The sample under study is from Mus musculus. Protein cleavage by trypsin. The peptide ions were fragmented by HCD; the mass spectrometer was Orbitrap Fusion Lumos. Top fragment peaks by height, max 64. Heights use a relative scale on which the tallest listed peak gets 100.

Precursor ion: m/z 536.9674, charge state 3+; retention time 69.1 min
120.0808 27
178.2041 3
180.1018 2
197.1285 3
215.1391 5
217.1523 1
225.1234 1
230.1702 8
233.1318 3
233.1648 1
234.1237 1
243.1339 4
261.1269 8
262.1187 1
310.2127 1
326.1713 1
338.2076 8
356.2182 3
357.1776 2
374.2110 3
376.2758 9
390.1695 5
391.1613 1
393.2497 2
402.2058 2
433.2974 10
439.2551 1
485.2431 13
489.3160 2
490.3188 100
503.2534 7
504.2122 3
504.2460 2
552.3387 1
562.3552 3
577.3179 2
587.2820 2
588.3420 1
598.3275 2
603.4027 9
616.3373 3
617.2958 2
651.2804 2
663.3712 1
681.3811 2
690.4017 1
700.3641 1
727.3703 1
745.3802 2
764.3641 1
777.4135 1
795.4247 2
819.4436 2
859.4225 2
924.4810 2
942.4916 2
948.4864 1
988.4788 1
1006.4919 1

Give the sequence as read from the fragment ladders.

Precursor m/z = 536.9674, charge = 3+, neutral mass = 1607.880 Da.

y ladder (C-terminus first), start = water + proton (19.018):
y1 376.2758: +357.2580 = K(+229.16)
y2 433.2974: +57.0216 = G
y3 490.3188: +57.0214 = G
y4 603.4027: +113.0839 = L/I
Gap from the last y ion to MH+: 1005.48 = a gap (residues unknown)

b ladder (N-terminus first), start = proton (1.007):
b2 243.1339: +242.1266 = possibly E + L/I
b3 356.2182: +113.0843 = L/I
b4 503.2534: +147.0352 = M(+15.99)
b5 616.3373: +113.0839 = L/I
b6 745.3802: +129.0429 = E
b7 859.4225: +114.0423 = N
b8 1006.4919: +147.0694 = F

From these steps alone: (242.1266 Da)LM[+15.9949]LENFLGGK[+229.1629]. I and L are not distinguished.

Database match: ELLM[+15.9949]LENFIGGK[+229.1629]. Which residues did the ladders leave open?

242.1266 Da is EL, whose residues add up to 242.127.
Whole peptide: calculated 1607.880 Da, measured 1607.880.

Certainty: 0.99
Fragment ions:
| m/z | ion |
|---|---|
| 120.08 | imm. F |
| 215.14 | a2 |
| 217.15 | y2++ |
| 225.12 | b2-H2O |
| 230.17 | intact tag |
| 233.13 | internal LM[+15.9949]-CO |
| 234.12 | internal NF-CO |
| 243.13 | b2 |
| 261.13 | internal LM[+15.9949] |
| 262.12 | internal NF |
| 338.21 | b3-H2O |
| 356.22 | b3 |
| 357.18 | internal LEN |
| 374.21 | internal LLM[+15.9949] |
| 376.28 | y1 |
| 390.17 | internal M[+15.9949]LE |
| 391.16 | internal ENF |
| 433.30 | y2 |
| 439.26 | b4-CH4SO |
| 485.24 | b4-H2O |
| 490.32 | y3 |
| 503.25 | b4 |
| 504.21 | internal M[+15.9949]LEN |
| 504.25 | internal LENF |
| 552.34 | b5-CH4SO |
| 588.34 | a5 |
| 598.33 | b5-H2O |
| 603.40 | y4 |
| 616.34 | b5 |
| 681.38 | b6-CH4SO |
| 727.37 | b6-H2O |
| 745.38 | b6 |
| 795.42 | b7-CH4SO |
| 859.42 | b7 |
| 942.49 | b8-CH4SO |
| 988.48 | b8-H2O |
| 1006.49 | b8 |